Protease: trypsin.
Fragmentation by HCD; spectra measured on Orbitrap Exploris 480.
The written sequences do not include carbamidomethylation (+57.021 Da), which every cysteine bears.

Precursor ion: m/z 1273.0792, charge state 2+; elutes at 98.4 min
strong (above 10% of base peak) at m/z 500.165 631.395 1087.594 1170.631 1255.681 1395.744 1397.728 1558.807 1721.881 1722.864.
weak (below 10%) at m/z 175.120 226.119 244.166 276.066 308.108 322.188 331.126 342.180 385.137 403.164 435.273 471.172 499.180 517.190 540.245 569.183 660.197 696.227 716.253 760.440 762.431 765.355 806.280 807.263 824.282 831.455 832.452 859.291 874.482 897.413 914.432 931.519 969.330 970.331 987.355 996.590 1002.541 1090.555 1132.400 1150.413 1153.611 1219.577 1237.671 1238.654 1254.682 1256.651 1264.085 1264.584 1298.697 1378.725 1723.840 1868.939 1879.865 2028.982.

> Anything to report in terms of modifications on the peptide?
No modification to report.

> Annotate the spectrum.
175.12 [y1], 322.19 [y2], 435.27 [y3], 631.40 [y5], 760.44 [y6], 874.48 [y7], 1002.54 [y8], 1170.63 [y10], 1298.70 [y11], 1395.74 [y12], 1558.81 [y13], 1721.88 [y14], 1868.94 [y15], 2028.98 [y16], 331.13 [b3], 517.19 [b5], 987.36 [b8], 1150.41 [b9], 1153.61 [y10-NH3], 1378.73 [y12-NH3], 385.14 [b4-NH3], 499.18 [b5-H2O], 500.17 [b5-NH3], 660.20 [b6-NH3], 806.28 [b7-H2O], 807.26 [b7-NH3], 970.33 [b8-NH3], 1132.40 [b9-H2O], 1264.09 [parent-H2O^2], 226.12 [int(PQ)], 276.07 [int(DC)], 308.11 [int(CF)], 471.17 [int(CFY)], 540.25 [int(PAQNE)], 1264.58 [parent-H2O^2+i]

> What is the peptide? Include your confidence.
QSDADCFYYPQPAQNEPVIFR
Est. probability: 0.99

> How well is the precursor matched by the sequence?
Theory gives m/z 1273.0763; the error is then +2.3 ppm.

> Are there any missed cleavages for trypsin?
None present.